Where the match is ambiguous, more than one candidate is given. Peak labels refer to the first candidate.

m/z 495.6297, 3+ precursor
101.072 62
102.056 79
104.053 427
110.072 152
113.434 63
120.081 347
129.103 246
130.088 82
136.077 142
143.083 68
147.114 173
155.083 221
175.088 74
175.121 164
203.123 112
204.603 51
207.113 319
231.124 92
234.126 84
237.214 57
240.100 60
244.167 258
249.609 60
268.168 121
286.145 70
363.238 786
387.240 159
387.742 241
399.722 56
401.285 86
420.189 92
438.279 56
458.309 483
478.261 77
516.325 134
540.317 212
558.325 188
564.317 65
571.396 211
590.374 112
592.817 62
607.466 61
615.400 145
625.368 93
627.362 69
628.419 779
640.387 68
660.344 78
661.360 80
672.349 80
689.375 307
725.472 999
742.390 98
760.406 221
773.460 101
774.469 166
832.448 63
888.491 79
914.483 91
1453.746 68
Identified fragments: 175.121: y1; 401.285: y3; 458.309: y4; 571.396: y5; 628.419: y6; 725.472: y7; 363.238: y7++; 558.325: b5; 689.375: b6; 760.406: b7; 914.483: b9; 540.317: b5-H2O; 672.349: b6-NH3; 742.390: b7-H2O; 155.083: internal-PG; 268.168: internal-PGL; 104.053: immonium M
Call: KNTLTMAPGLGLLR (99%)
Modified residues: none; Share of listed intensity explained: 53%; Bonds covered: 8 of 13; Source protein: Cyanophycinase (DEACI_0519, A0A8S0Y1S4); Residues: 150-163; Observed mass: 1483.867 Da; Order taken from the database: K1-T5

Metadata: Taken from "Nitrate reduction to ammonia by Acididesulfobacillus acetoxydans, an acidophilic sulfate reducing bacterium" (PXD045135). The sample originates from Acididesulfobacillus acetoxydans. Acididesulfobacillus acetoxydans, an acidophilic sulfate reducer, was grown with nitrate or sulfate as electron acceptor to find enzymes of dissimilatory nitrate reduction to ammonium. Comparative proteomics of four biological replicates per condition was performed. Sample conditions: strain: DSM 29876; material: cells; medium: anoxic basal medium with glycerol and yeast extract; time: mid-exponential phase; treatment: nitrate as electron acceptor (20 mM nitrate). Protein cleavage by trypsin. Spectra from Orbitrap Exploris 480, fragmentation method HCD.